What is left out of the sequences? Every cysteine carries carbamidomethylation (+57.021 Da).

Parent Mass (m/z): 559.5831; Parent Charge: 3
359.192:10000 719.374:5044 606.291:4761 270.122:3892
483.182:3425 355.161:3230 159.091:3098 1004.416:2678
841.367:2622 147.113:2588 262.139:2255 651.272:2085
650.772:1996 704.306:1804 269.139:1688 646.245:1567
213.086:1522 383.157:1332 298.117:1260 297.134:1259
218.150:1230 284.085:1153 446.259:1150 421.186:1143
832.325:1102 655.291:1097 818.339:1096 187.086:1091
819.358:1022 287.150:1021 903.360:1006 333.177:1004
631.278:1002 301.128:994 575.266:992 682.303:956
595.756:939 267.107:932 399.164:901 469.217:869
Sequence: QWTAWYHETDPDK
Probability correct: 99%
Elemental formula: C77H101N19O24
Theoretical neutral mass: 1675.7267 Da
Error: +0.5 ppm
Share of listed intensity explained: 59%
Bond coverage: 9 of 12
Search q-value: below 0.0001
Observed mass: 1675.727 Da
Order not shown by the fragments: Q1-T3, T9-D10
Ions assigned: [(359.192, "y3"), (483.182, "internal HETD"), (159.091, "Imm-W"), (1004.416, "y8"), (841.367, "y7"), (147.113, "y1"), (262.139, "y2"), (651.272, "b10-NH3(2+)"), (650.772, "b10-H2O(2+)"), (704.306, "y6"), (213.086, "internal DP"), (298.117, "b2-NH3"), (297.134, "b2-H2O"), (421.186, "y7(2+)"), (655.291, "b5-H2O"), (287.150, "a2"), (631.278, "y10(2+)"), (301.128, "internal YH"), (575.266, "y5"), (595.756, "y9(2+)"), (267.107, "internal HE"), (399.164, "b3-NH3"), (469.217, "b4-H2O")]
Probable second peptide in the scan: EGDVLCLDAK/2 at m/z 560.27, with y2 218.150, y3 333.177, y4 446.259, y5 606.291, y6 719.374

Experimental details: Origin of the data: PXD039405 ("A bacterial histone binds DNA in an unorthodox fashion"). Experimental condition: organism: Bdellovibrio bacteriovorus; material: cells; extract: whole cell extract; method: Q Exactive, HCD, 120 min gradient. Digestion: trypsin. The fragments were produced by HCD.